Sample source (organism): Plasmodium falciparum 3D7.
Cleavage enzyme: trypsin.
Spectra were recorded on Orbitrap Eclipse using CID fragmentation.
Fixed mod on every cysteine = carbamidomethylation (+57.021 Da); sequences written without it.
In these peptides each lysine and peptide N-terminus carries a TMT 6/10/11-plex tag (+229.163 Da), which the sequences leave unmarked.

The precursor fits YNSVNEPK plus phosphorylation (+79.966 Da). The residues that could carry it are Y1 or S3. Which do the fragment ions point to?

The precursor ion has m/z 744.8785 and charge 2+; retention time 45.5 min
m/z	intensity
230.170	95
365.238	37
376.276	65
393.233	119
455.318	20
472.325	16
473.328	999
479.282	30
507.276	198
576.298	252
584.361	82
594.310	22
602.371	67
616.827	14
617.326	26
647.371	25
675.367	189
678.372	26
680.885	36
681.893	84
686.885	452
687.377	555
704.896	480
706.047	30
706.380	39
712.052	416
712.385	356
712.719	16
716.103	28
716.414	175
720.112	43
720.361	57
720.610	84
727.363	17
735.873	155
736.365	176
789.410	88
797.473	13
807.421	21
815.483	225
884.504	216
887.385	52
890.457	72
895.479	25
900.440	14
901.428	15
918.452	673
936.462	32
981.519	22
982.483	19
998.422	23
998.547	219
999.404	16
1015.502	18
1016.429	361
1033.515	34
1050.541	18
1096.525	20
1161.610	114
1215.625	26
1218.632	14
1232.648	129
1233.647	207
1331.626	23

It is S3, and not Y1, that fits b1 at 393.233, b2 at 507.276 and y7 at 1096.525. YNS[Phospho]VNEPK, modified at S3.

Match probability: 99%
Peak labels:
- y1, 376.276
- y2, 473.328
- y3, 602.371
- y4, 716.414
- y5, 815.483
- y6, 982.483
- y7, 1096.525
- b1, 393.233
- b2, 507.276
- b5, 887.385
- b6, 1016.429
- y2-H2O, 455.318
- y3-H2O, 584.361
- y5-H2O, 797.473
- y6-H3PO4, 884.504
- y7-H3PO4, 998.547
- b3-H3PO4, 576.298
- b4-H3PO4, 675.367
- b5-H3PO4, 789.410
- b6-H3PO4, 918.452
- b6-H2O, 998.422
- b6-NH3, 999.404
- b7-H3PO4, 1015.502
- a1, 365.238
- a2, 479.282
- prec-H2O++, 735.873
- prec-NH3++, 736.365
- cleaved tag, 230.170